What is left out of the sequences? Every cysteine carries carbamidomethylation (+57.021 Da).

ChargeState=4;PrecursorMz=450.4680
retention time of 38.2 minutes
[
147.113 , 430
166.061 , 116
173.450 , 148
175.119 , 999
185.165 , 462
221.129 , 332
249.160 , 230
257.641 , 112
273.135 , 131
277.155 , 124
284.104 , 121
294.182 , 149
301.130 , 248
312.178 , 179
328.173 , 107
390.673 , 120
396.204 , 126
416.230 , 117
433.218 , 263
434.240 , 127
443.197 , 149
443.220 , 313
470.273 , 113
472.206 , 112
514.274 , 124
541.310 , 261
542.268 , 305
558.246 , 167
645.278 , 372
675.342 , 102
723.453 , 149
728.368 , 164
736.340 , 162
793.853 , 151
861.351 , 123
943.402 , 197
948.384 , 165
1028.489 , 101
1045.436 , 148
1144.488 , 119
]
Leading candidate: IVDGNRVPSSESDMHR, very high, 99%
Elemental formula: C72H119N25O27S
Error: +0.1 ppm
Intensity explained: 43%
Bond coverage: 10 of 15
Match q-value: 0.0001
From protein: Putative L-ribulose-5-phosphate 4-epimerase (fucA, D5RDA7)
Location: 67-82
Measured neutral mass: 1797.843 Da
Annotation: {"175.12": "y1+", "185.17": "a2+", "312.18": "y2+", "328.17": "internal GNR", "443.20": "internal DGNR", "443.22": "y3+", "558.25": "y4+", "645.28": "y5+", "736.34": "y13++", "793.85": "y14++", "861.35": "y7+", "948.38": "y8+", "1045.44": "y9+"}

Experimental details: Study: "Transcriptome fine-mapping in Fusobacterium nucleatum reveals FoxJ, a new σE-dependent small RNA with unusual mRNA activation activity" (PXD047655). Source organism: Fusobacterium nucleatum subsp. nucleatum ATCC 23726. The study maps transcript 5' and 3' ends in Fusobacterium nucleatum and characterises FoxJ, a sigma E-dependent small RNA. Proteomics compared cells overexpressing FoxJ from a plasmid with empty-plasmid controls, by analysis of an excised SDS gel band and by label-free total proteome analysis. Sample details: strain: ATCC 23726; material: cells; genome: NZ_CP028109.1. Digestion enzyme: trypsin. The instrument was Orbitrap Fusion, and the fragmentation method was HCD.